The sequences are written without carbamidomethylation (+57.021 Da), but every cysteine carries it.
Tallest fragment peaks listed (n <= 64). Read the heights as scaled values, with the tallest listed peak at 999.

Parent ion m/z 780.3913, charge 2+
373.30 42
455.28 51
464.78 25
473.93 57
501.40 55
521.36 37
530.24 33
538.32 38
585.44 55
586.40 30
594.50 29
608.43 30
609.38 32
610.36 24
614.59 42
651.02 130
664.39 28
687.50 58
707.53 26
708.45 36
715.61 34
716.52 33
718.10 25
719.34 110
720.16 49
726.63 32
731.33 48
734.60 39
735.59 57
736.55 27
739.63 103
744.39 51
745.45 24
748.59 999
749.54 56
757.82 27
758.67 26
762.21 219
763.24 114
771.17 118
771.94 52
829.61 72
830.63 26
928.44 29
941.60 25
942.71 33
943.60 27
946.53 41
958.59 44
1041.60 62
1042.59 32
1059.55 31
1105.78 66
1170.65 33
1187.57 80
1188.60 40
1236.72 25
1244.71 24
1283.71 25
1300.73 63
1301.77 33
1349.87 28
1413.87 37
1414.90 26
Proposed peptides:
1) PGGGGEM[Oxidation]ENTLQLIK: 98%
Mods: oxidation on M7
Precursor error: +1.2 ppm
Protein: Olfactomedin-like protein 3 (OLFML3, Q9NRN5)
Location: 229-243
Observed mass: 1558.768 Da
Order taken from the database: P1-E6
Assigned peaks: 373.30 -> y3 | 455.28 -> b6 | 501.40 -> y4 | 614.59 -> y5 | 715.61 -> y6 | 731.33 -> b8 | 771.17 -> precursor-H2O++ | 829.61 -> y7 | 830.63 -> y7 isotope | 928.44 -> b10-H2O | 941.60 -> y8-NH3 | 946.53 -> b10 | 958.59 -> y8 | 1059.55 -> b11 | 1105.78 -> y9 | 1187.57 -> b12 | 1188.60 -> b12 isotope | 1283.71 -> b13-NH3 | 1300.73 -> b13 | 1301.77 -> b13 isotope | 1413.87 -> b14 | 1414.90 -> b14 isotope

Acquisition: organism=Homo sapiens. Experimental condition: material: carotid atherosclerotic plaque tissue; clinical group: carotid atherosclerosis; method: SDS-PAGE in-gel tryptic digest, label-free LC-MS/MS; fraction: gel band 10. The proteins were cleaved with trypsin. The data were collected using CID fragmentation. Fragment masses are of low resolution, good to about 0.5 m/z.